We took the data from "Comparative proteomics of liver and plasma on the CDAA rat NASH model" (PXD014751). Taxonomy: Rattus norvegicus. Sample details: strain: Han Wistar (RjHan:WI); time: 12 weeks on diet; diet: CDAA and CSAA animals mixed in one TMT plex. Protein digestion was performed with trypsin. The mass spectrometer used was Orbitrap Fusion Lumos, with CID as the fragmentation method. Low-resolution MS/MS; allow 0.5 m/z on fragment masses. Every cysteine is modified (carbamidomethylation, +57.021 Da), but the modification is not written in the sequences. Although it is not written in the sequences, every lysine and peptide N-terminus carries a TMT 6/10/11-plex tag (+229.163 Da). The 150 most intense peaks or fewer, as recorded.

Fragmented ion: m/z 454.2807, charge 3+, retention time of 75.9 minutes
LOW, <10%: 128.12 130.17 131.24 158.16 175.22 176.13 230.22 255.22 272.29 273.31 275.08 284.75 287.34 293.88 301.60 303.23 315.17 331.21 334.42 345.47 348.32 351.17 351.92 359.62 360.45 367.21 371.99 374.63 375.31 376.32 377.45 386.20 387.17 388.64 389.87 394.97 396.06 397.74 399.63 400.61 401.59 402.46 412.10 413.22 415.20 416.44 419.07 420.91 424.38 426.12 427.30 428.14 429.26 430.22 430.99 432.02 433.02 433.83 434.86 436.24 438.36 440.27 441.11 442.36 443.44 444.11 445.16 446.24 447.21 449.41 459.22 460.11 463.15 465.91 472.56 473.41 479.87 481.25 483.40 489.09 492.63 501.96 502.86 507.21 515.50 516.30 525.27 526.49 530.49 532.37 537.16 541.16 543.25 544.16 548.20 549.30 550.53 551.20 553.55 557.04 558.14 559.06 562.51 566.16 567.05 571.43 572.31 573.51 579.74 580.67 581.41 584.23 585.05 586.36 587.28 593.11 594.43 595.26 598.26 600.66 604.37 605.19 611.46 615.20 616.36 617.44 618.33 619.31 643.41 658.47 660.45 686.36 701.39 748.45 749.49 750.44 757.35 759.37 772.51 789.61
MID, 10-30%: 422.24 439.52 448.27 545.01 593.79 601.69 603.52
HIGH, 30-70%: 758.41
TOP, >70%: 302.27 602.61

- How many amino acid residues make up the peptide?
  The peptide has 8 residues.

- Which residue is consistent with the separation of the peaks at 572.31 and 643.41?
  A difference of 71.10 is observed; it matches alanine (A), residue mass 71.04.

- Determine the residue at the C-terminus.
  That is arginine (R).

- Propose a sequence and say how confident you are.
  1) TQIADAKR - 98%

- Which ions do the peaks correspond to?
  175.22: y1 | 302.27: y3++ | 459.22: b2 | 572.31: b3 | 643.41: b4 | 758.41: b5 | 593.79: b7++ | 448.27: precursor-H2O+++ | 460.11: b2 isotope | 759.37: b5 isotope

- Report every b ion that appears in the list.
  b2, b3, b4, b5 and b7.

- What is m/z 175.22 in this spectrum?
  The peak at m/z 175.22 is assigned to y1, which represents the last residue (R), charge 1+.